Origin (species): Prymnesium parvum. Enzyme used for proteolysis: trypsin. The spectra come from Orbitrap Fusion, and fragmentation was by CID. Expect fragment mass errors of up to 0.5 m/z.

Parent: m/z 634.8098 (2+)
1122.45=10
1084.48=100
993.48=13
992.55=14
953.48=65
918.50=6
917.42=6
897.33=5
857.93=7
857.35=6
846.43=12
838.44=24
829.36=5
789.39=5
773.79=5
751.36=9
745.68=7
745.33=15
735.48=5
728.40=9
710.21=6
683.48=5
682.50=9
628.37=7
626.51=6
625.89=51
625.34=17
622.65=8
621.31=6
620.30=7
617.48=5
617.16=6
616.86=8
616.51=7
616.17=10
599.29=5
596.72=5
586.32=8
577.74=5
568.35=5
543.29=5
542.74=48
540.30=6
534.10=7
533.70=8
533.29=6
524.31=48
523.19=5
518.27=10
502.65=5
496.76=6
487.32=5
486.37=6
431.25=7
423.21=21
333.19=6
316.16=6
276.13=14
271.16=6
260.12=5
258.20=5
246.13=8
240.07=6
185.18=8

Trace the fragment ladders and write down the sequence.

The precursor, m/z 634.8098 with charge state 2+, has neutral mass 1267.605 Da.

y ladder as read from the C-terminus, with water plus a proton (19.018) as the base:
y2 276.13: +257.11 = tentatively A + W, or C(+57.02) + P, or E + K/Q, or R + T, order unknown
y3 423.21: +147.08 = F
y4 524.31: +101.10 = T
y6 751.36: +227.05 = tentatively A + R, or K/Q + V, or L/I + N, order unknown
y7 838.44: +87.08 = S
y8 953.48: +115.04 = D
y9 1084.48: +131.00 = M
Beyond the last y ion, up to the whole peptide (MH+): 184.13 = tentatively A + L/I, or P + S, order unknown

Stepping through the b ions from the N-terminus, beginning from a proton (1.007):
b2 185.18: +184.17 = tentatively A + L/I, or P + S, order unknown
b3 316.16: +130.98 = M
b4 431.25: +115.09 = D
b5 518.27: +87.02 = S
b7 745.33: +227.06 = tentatively A + R, or K/Q + V, or L/I + N, order unknown
b8 846.43: +101.10 = T
b9 993.48: +147.05 = F
b10 1122.45: +128.97 = E
From the last b ion up to MH+ less water: 128.15 = K/Q

Putting the steps together: {184.17}MDS{227.06}TFE(K/Q). This is not a full sequence.

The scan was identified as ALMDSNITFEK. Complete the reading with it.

AL weighs 184.121, for the gap of 184.17.
NI weighs 227.127, for the gap of 227.06.
Whole peptide: calculated 1267.612 Da, measured 1267.605.

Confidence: near certain, 99%
Fragment ions: [(1084.48, "y9"), (953.48, "y8"), (625.89, "p-H2O++"), (524.31, "y4"), (542.74, "y9++"), (838.44, "y7"), (423.21, "y3"), (745.33, "b7"), (276.13, "y2"), (993.48, "b9"), (846.43, "b8"), (1122.45, "b10"), (518.27, "b5"), (728.40, "b7-NH3"), (751.36, "y6"), (185.18, "b2"), (431.25, "b4"), (620.30, "y5-NH3"), (316.16, "b3"), (829.36, "b8-NH3"), (599.29, "y10++"), (258.20, "y2-H2O")]